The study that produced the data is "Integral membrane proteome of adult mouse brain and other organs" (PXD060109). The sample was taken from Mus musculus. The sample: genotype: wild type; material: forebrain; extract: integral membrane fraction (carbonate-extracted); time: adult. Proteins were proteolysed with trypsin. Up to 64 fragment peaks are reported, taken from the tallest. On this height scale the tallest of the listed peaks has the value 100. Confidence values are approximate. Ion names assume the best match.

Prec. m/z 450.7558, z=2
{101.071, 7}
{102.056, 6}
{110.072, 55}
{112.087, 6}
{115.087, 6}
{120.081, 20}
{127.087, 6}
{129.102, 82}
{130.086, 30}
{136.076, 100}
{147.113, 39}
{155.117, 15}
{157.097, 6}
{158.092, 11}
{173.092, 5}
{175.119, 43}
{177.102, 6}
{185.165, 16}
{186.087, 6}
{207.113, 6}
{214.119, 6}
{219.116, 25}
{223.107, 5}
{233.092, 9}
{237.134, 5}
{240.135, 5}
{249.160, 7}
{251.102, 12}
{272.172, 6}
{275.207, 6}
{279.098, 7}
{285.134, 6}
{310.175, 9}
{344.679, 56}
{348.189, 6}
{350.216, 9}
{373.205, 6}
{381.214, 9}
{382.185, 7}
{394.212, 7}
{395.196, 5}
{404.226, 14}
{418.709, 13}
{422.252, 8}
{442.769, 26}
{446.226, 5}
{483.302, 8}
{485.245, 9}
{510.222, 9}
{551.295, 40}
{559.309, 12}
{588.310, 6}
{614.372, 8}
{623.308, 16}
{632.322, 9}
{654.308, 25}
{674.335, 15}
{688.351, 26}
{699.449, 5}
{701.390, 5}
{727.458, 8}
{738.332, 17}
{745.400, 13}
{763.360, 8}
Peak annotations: 175.119: y1 +R, 404.226: y3 +TQ, 551.295: y4 +F, 688.351: y5 +H, 344.679: y5++, 394.212: y6++ +V, 350.216: b3 +LVH, 158.092: y1-NH3, 185.165: a2, 101.071: imm Q, 110.072: imm H, 112.087: imm R-NH3, 120.081: imm F
Likeliest peptide: LVHFTQR, 0.98
Modifications: none; Formula: C41H65N13O10; Precursor mass error: -0.8 ppm; Intensity explained: 31%; Bond coverage: 5 of 6; Protein: Teneurin-2 (Tenm2, Q9WTS5); Taxon: Mus musculus
Likely interfering peptide: YDIDM[+15.9949]TK, 2+, precursor 451.20. Ions: 147.113: y1, 279.098: b2, 395.196: y3, 510.222: y4, 623.308: y5, 738.332: y6